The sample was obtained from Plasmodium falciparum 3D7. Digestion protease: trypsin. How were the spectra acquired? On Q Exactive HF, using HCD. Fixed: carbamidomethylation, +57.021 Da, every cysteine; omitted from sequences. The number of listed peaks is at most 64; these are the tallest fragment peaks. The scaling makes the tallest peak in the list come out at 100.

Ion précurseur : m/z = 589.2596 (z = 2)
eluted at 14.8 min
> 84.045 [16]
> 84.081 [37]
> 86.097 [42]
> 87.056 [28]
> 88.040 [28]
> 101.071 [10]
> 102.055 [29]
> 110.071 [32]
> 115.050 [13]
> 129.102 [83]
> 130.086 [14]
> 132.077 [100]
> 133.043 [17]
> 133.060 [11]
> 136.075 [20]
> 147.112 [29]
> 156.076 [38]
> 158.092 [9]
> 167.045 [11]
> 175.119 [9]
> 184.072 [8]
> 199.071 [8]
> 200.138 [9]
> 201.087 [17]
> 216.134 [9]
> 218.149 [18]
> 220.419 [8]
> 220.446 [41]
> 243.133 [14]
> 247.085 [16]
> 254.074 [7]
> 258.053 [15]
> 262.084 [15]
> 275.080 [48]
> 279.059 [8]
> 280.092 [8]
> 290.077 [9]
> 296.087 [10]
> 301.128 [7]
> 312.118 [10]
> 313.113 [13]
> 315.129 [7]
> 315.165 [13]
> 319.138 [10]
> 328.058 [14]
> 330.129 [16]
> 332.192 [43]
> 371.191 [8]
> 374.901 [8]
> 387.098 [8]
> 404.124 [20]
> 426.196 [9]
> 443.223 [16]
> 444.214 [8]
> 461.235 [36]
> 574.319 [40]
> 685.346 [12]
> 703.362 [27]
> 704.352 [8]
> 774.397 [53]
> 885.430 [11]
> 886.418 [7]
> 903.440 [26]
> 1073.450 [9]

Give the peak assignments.
84.045 imm E-H2O | 84.081 imm K-NH3 | 86.097 imm L/I | 87.056 a1 | 102.055 imm E | 129.102 y1-H2O | 130.086 y1-NH3 | 133.043 imm C(cam) | 147.112 y1 | 200.138 y2-H2O | 201.087 int. EA | 218.149 y2 | 243.133 int. EI | 247.085 a2 | 258.053 b2-NH3 | 262.084 int. CE-CO | 275.080 b2 | 290.077 int. CE | 312.118 int. EAE-H2O | 315.129 int. ENA | 315.165 y3-NH3 | 330.129 int. EAE | 332.192 y3 | 387.098 b3-NH3 | 404.124 b3 | 443.223 y4-H2O | 461.235 y4 | 574.319 y5 | 685.346 y6-H2O | 703.362 y6 | 774.397 y7 | 885.430 y8-H2O | 886.418 y8-NH3 | 903.440 y8

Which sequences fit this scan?
* NCEAEIENAK [99%]

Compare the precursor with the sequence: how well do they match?
By calculation the m/z is 589.2613, which means an error of -2.9 ppm.

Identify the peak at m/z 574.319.
The peak at m/z 574.319 is y5: the last 5 residues (IENAK), charge 1+.

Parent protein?
26S proteasome regulatory subunit RPN9, putative (PF3D7_1030500, Q8IJA0), residues 140 to 149.